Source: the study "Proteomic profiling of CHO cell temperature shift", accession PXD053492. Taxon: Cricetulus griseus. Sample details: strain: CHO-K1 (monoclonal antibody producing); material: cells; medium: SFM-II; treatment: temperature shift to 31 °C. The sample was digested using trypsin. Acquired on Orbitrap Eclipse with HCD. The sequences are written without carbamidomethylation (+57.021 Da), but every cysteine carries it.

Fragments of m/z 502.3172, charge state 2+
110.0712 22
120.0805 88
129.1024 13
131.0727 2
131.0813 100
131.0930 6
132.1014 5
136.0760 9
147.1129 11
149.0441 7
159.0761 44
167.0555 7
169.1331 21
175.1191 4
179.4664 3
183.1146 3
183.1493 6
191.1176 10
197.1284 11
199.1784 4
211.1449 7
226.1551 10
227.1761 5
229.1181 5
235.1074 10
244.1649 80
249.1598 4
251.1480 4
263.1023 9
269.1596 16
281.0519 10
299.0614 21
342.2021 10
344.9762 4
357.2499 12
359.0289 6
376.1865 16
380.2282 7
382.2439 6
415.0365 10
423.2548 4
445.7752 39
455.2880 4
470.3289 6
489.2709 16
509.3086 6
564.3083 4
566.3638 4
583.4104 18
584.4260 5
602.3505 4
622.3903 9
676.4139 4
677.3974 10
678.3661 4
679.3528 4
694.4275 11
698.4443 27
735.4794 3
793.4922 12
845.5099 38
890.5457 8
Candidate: IPVQALLHL
Reliability: secure
PTMs: none
Elemental formula: C48H82N12O11
Bonds covered: 8 of 8
Observed mass: 1002.620 Da
Stretches of unproven order: none
What each peak is: 110.0712 (imm(H)); 132.1014 (y1); 183.1493 (a2); 211.1449 (b2); 251.1480 (y2-H2O); 269.1596 (y2); 382.2439 (y3); 445.7752 (y8²⁺); 509.3086 (b5); 566.3638 (y5); 622.3903 (b6); 677.3974 (y6-NH3); 694.4275 (y6); 735.4794 (b7); 793.4922 (y7); 890.5457 (y8)